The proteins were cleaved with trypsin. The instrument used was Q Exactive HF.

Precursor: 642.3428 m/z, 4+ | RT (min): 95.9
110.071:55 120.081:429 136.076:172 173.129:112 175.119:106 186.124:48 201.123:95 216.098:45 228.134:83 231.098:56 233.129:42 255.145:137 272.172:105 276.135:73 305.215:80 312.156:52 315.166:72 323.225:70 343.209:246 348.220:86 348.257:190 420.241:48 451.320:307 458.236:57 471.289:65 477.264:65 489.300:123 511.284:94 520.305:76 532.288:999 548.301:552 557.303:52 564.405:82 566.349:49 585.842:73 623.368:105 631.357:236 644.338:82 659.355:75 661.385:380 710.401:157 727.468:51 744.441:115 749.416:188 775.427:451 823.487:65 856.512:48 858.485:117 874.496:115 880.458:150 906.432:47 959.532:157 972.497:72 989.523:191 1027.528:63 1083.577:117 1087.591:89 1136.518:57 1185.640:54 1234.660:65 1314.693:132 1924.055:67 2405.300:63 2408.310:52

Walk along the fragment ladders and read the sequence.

With a charge of 4+, the precursor at m/z 642.3428 amounts to 2565.342 Da as a neutral molecule.

y ladder (C-terminus first), start = water + proton (19.018):
y1 175.119: +156.101 = R
y2 272.172: +97.053 = P
y4 532.288: +260.116 = perhaps L/I + M(+15.99), or P + Y (order unknown)
y5 631.357: +99.069 = V
y6 744.441: +113.084 = L/I
y7 858.485: +114.044 = N
y8 959.532: +101.047 = T
y9 1087.591: +128.059 = Q
y10 1234.660: +147.069 = F
Last y ion to MH+: 1331.69 = a gap of unknown composition

Series: b; read from: N-terminus; start: a proton (1.007):
b1 420.241: +419.234 = D with the terminal +304.21
b2 477.264: +57.023 = G
b3 548.301: +71.037 = A
b4 661.385: +113.084 = L/I
b5 775.427: +114.042 = N
b6 874.496: +99.069 = V
b7 989.523: +115.027 = D

Across the two ladders, b 989.523 to the complement of y 1234.660: 343.17 = a gap of unknown composition

The steps fix [TMTpro]-DGALNVD<gap 343.17>FQTNLV<gap 260.116>PR, where a mass stands for residues that they leave open. Mass does not tell L from I, so L stands for either.

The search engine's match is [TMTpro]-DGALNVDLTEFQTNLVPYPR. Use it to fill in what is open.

343.17 = LTE (calculated 343.174)
260.116 = PY (calculated 260.116)
Its calculated mass is 2565.340 Da, and the precursor gives 2565.342.

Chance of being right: 99%
What each peak is:
y(1): 175.119
y(2): 272.172
y(4): 532.288
y(5): 631.357
y(6): 744.441
y(7): 858.485
y(8): 959.532
y(9): 1087.591
y(10): 1234.660
b(1): 420.241
b(2): 477.264
b(3): 548.301
b(4): 661.385
b(5): 775.427
b(6): 874.496
b(7): 989.523
y(2)-NH3: 255.145
b(7)-NH3: 972.497
b(9)-H2O: 1185.640
b(10)-H2O: 1314.693
a(3): 520.305
TN internal: 216.098
LN internal: 228.134
TE internal: 231.098
FQ internal: 276.135
Imm-F: 120.081
Imm-Y: 136.076
whole tag: 305.215